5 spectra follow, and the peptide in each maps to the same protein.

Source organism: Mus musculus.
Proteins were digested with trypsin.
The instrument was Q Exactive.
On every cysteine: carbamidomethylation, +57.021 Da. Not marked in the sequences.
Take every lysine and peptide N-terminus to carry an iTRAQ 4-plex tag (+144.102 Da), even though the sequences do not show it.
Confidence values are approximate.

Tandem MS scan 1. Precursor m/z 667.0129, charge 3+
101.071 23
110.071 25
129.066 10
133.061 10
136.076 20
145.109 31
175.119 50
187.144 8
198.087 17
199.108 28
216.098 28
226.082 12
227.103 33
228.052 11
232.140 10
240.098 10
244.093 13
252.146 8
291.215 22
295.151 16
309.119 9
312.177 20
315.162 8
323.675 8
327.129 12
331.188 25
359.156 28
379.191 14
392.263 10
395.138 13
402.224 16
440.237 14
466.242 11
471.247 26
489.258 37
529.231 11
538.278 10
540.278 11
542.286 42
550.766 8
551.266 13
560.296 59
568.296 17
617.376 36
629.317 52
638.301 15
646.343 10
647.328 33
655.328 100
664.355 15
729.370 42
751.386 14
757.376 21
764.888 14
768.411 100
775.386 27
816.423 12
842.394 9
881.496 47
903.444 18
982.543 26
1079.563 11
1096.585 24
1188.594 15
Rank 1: WASASQQNTLLSQQHR - high, 99%
Ions assigned:
| m/z | ion |
|---|---|
| 175.119 | y1 |
| 312.177 | y2 |
| 440.237 | y3 |
| 568.296 | y4 |
| 655.328 | y5 |
| 768.411 | y6 |
| 881.496 | y7 |
| 982.543 | y8 |
| 1096.585 | y9 |
| 331.188 | b1 |
| 402.224 | b2 |
| 489.258 | b3 |
| 560.296 | b4 |
| 647.328 | b5 |
| 775.386 | b6 |
| 903.444 | b7 |
| 295.151 | y2-NH3 |
| 551.266 | y4-NH3 |
| 638.301 | y5-NH3 |
| 751.386 | y6-NH3 |
| 1079.563 | y9-NH3 |
| 540.278 | y9-NH3(2+) |
| 471.247 | b3-H2O |
| 542.286 | b4-H2O |
| 629.317 | b5-H2O |
| 757.376 | b6-H2O |
| 198.087 | int(SQ-H2O) |
| 216.098 | int(SQ) |
| 101.071 | Imm-Q |
| 110.071 | Imm-H |
| 145.109 | intact tag |

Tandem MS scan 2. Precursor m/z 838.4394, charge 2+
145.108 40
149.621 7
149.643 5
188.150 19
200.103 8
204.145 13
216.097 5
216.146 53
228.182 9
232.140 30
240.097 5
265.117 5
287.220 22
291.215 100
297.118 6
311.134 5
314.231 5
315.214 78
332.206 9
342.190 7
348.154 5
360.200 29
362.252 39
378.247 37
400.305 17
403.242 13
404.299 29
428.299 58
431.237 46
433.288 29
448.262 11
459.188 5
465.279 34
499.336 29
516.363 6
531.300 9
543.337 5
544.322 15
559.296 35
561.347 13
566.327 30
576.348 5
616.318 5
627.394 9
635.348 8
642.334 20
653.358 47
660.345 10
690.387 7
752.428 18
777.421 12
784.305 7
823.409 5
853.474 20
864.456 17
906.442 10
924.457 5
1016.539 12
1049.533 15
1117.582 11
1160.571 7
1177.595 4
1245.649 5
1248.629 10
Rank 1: SQAQTYTVSTSSK - high, 99%
Ions assigned:
| m/z | ion |
|---|---|
| 291.215 | y1 |
| 378.247 | y2 |
| 465.279 | y3 |
| 566.327 | y4 |
| 653.358 | y5 |
| 752.428 | y6 |
| 853.474 | y7 |
| 1016.539 | y8 |
| 1117.582 | y9 |
| 1245.649 | y10 |
| 232.140 | b1 |
| 360.200 | b2 |
| 431.237 | b3 |
| 559.296 | b4 |
| 660.345 | b5 |
| 823.409 | b6 |
| 924.457 | b7 |
| 635.348 | y5-H2O |
| 342.190 | b2-H2O |
| 642.334 | b5-H2O |
| 906.442 | b7-H2O |
| 204.145 | a1 |
| 332.206 | a2 |
| 403.242 | a3 |
| 531.300 | a4 |
| 200.103 | int(QA) |
| 265.117 | int(TY) |
| 145.108 | intact tag |

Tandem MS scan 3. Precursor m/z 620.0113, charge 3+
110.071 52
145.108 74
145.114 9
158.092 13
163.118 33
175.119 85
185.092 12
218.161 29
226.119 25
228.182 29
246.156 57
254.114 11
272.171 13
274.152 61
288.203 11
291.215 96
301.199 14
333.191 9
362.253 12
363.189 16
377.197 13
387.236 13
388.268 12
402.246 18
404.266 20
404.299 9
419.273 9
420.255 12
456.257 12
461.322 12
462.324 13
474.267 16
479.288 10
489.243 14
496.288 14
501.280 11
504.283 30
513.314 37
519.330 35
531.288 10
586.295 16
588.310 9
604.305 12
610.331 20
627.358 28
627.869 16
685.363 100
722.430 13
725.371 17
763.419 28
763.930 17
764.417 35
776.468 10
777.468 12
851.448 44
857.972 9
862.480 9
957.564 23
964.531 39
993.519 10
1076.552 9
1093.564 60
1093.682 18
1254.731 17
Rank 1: TSPSSPTVKPSPQTR - high, 99%
Ions assigned:
| m/z | ion |
|---|---|
| 175.119 | y1 |
| 501.280 | y4 |
| 588.310 | y5 |
| 685.363 | y6 |
| 957.564 | y7 |
| 479.288 | y7(2+) |
| 1254.731 | y10 |
| 627.869 | y10(2+) |
| 763.419 | y13(2+) |
| 246.156 | b1 |
| 333.191 | b2 |
| 604.305 | b5 |
| 158.092 | y1-NH3 |
| 586.295 | b5-H2O |
| 627.358 | b10-NH3(2+) |
| 218.161 | a1 |
| 402.246 | a3 |
| 145.108 | intact tag |

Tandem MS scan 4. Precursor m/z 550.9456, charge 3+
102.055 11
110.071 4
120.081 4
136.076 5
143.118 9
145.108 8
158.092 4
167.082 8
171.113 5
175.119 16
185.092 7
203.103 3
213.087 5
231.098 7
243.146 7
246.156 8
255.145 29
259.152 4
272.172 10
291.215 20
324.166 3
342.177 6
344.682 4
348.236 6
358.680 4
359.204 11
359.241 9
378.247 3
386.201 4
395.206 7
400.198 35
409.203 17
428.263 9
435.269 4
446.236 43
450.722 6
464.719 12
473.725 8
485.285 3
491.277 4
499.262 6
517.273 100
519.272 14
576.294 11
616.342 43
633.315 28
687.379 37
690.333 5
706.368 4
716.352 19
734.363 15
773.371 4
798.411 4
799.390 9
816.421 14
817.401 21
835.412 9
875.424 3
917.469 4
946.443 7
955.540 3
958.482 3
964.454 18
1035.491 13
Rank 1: TLCGGTTEAVASSPR - high, 99%
Ions assigned:
| m/z | ion |
|---|---|
| 175.119 | y1 |
| 272.172 | y2 |
| 359.204 | y3 |
| 446.236 | y4 |
| 517.273 | y5 |
| 616.342 | y6 |
| 687.379 | y7 |
| 816.421 | y8 |
| 917.469 | y9 |
| 246.156 | b1 |
| 359.241 | b2 |
| 519.272 | b3 |
| 576.294 | b4 |
| 633.315 | b5 |
| 734.363 | b6 |
| 835.412 | b7 |
| 964.454 | b8 |
| 1035.491 | b9 |
| 158.092 | y1-NH3 |
| 255.145 | y2-NH3 |
| 342.177 | y3-NH3 |
| 499.262 | y5-H2O |
| 798.411 | y8-H2O |
| 799.390 | y8-NH3 |
| 400.198 | y8-NH3(2+) |
| 450.722 | y9-NH3(2+) |
| 716.352 | b6-H2O |
| 817.401 | b7-H2O |
| 946.443 | b8-H2O |
| 491.277 | a3 |
| 706.368 | a6 |
| 143.118 | int(AV-CO) |
| 167.082 | int(SP-H2O) |
| 171.113 | int(AV) |
| 185.092 | int(SP) |
| 203.103 | int(TT) |
| 213.087 | int(TE-H2O) |
| 231.098 | int(TE) |
| 102.055 | Imm-E |
| 145.108 | intact tag |

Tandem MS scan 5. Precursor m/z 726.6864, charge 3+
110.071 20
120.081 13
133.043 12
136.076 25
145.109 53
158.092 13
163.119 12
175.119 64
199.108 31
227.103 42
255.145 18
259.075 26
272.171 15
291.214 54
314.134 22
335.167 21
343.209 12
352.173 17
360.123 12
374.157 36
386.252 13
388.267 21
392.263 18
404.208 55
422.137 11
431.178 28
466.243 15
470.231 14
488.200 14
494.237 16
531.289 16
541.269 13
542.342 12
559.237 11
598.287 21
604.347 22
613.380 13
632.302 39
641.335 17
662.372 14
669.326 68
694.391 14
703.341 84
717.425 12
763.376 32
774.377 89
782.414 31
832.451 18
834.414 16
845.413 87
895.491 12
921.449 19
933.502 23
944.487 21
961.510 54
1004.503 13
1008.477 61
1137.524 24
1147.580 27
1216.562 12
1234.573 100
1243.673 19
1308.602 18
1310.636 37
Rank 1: VCPMAAAVPESSATMSTAPR - high, 99%
Ions assigned:
| m/z | ion |
|---|---|
| 175.119 | y1 |
| 272.171 | y2 |
| 343.209 | y3 |
| 531.289 | y5 |
| 763.376 | y7 |
| 834.414 | y8 |
| 921.449 | y9 |
| 1008.477 | y10 |
| 1137.524 | y11 |
| 1234.573 | y12 |
| 404.208 | b2 |
| 632.302 | b4 |
| 703.341 | b5 |
| 774.377 | b6 |
| 845.413 | b7 |
| 944.487 | b8 |
| 158.092 | y1-NH3 |
| 255.145 | y2-NH3 |
| 1216.562 | y12-H2O |
| 199.108 | int(PE-CO) |
| 227.103 | int(PE) |
| 314.134 | int(PES) |
| 133.043 | Imm-C(cam) |
| 145.109 | intact tag |

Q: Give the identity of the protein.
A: IQ domain-containing protein N (Iqcn, A0A1D5RMD1).

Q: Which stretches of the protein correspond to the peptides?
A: VCPMAAAVPESSATMSTAPR (293-312), SQAQTYTVSTSSK (416-428), TSPSSPTVKPSPQTR (429-443), TLCGGTTEAVASSPR (464-478), WASASQQNTLLSQQHR (1348-1363).

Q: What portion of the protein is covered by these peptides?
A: That is 79 of 1437 residues, so 5%.